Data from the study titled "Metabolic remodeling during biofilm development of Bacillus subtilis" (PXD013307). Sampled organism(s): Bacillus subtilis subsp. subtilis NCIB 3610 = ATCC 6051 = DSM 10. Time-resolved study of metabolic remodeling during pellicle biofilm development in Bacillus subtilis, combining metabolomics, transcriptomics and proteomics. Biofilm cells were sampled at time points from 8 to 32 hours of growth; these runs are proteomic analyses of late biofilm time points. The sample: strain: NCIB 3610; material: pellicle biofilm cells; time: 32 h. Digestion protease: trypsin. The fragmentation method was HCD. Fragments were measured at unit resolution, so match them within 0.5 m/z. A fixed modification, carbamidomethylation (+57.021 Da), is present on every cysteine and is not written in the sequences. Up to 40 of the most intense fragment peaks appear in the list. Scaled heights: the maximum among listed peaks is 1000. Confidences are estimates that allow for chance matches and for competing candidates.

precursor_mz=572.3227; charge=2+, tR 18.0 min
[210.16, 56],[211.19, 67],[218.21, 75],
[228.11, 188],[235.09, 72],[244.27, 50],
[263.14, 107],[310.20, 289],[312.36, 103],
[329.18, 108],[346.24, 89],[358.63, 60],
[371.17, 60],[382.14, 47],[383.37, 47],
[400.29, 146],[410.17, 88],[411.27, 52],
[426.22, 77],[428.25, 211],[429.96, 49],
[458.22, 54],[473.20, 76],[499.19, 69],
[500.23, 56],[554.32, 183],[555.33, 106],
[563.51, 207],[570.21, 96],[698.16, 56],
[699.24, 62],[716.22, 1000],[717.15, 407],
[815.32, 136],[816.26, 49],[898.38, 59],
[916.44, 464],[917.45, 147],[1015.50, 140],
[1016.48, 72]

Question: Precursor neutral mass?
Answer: Neutral mass = 2 × (m/z − 1.00728) = 1142.631 Da.

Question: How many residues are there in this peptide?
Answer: The peptide is 11 residues long.

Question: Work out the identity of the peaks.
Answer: {"218.21": "y2", "346.24": "y3", "310.20": "y6^2+", "716.22": "y7", "358.63": "y7^2+", "815.32": "y8", "916.44": "y9", "1015.50": "y10", "228.11": "b2", "329.18": "b3", "428.25": "b4", "263.14": "b5^2+", "458.22": "y4-NH3", "699.24": "y7-NH3", "210.16": "b2-H2O", "211.19": "b2-NH3", "410.17": "b4-H2O", "400.29": "a4", "563.51": "p-H2O^2+", "717.15": "y7 13C", "816.26": "y8 13C", "917.45": "y9 13C", "1016.48": "y10 13C"}

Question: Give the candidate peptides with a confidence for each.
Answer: KVTVPSGEQAK (prob. 0.99)

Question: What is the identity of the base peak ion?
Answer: Identity of m/z 716.22: y7 - the last 7 residues (PSGEQAK), charge 1+.

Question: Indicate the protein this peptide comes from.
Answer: 3-dehydroquinate synthase (aroB, P31102), residues 67 to 77.

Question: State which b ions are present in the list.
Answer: b2, b3, b4 and b5.